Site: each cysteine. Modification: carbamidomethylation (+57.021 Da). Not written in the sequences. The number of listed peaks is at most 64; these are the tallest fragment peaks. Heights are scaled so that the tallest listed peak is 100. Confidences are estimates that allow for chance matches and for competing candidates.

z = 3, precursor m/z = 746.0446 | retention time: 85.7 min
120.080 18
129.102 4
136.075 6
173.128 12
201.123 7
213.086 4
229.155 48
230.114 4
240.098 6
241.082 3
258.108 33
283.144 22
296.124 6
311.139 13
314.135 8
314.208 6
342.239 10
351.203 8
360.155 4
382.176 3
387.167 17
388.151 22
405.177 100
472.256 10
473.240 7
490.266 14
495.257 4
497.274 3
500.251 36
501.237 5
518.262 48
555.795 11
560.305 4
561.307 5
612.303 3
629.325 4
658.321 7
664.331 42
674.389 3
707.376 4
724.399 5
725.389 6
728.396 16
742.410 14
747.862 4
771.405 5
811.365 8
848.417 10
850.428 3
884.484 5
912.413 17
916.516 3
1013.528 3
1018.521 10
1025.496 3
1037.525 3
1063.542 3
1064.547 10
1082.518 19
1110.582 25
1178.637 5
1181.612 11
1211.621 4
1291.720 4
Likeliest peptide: AGATTLNIPDTVGITM(+15.99)PSEFGK (90%)
Mods: oxidation on M16
Chemical formula: C97H158N24O34S
Theoretical neutral mass: 2235.1093 Da
Precursor mass error: +1.2 ppm
Matched intensity: 29%
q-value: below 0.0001
Taxon: Pisum sativum
Precursor neutral mass: 2235.112 Da
Ions assigned: {"120.080": "immonium F", "129.102": "y1-18", "230.114": "internal-GAT", "283.144": "b4-18", "296.124": "internal-PDT-18", "314.135": "internal-PDT", "351.203": "y3", "497.274": "b6-18", "612.303": "b7-17", "629.325": "b7", "664.331": "y6", "724.399": "b8-18", "725.389": "b8-17", "742.410": "b8", "747.862": "y14^2", "811.365": "y7", "848.417": "y8-64", "912.413": "y8", "1018.521": "y10-64", "1025.496": "y9", "1037.525": "b11-18", "1082.518": "y10", "1211.621": "b13"}

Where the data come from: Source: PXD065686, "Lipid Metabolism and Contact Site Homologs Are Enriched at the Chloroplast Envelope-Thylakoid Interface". Species: Lathyrus oleraceus. Recorded for this sample: material: chloroplast membrane fraction; extract: sucrose gradient membrane fraction, in-gel tryptic digest. Proteolytic enzyme: trypsin. Spectra from Orbitrap Eclipse.